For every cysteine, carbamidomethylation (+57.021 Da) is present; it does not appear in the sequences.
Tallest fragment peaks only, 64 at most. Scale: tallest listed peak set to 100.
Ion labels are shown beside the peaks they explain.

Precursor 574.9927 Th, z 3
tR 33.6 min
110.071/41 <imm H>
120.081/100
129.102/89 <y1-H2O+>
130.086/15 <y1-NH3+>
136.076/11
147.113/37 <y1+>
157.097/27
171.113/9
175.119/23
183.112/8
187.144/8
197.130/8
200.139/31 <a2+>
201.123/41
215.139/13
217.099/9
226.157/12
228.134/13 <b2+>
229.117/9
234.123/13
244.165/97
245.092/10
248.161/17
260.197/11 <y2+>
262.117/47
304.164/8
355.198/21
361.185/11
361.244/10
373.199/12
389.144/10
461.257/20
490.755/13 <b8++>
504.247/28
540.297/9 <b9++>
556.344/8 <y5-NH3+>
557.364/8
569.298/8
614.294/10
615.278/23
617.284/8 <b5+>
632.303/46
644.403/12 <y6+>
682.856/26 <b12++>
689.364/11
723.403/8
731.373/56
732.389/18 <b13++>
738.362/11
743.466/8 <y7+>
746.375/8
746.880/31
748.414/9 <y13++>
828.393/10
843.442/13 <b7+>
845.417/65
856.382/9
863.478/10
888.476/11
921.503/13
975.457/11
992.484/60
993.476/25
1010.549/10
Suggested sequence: NIDHHILHVAVDVIK
Confidence: firm
Modified residues: none
Calculated mass: 1721.9577 Da
Mass error: -0.8 ppm
Intensity explained: 26%
Source protein: Prostaglandin G/H synthase 1 (PTGS1, O62664)
Position in protein: 439-453
Neutral mass: 1721.956 Da
Order not shown by the fragments: N1-I2, D3-H5, A10-D12
Probably co-isolated: GVFNVQMEPK, 2+, precursor 574.79. Ions: b2+ 157.097, y2+ 244.165, b3+ 304.164, y4+ 504.247, y5+ 632.303, y6+ 731.373, y7+ 845.417, y8+ 992.484

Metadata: This sample is of Bos taurus origin. Sample conditions: strain: Holstein; material: rumen epithelium. Protease for the digest: trypsin. The instrument was Q Exactive HF, and the fragmentation method was HCD.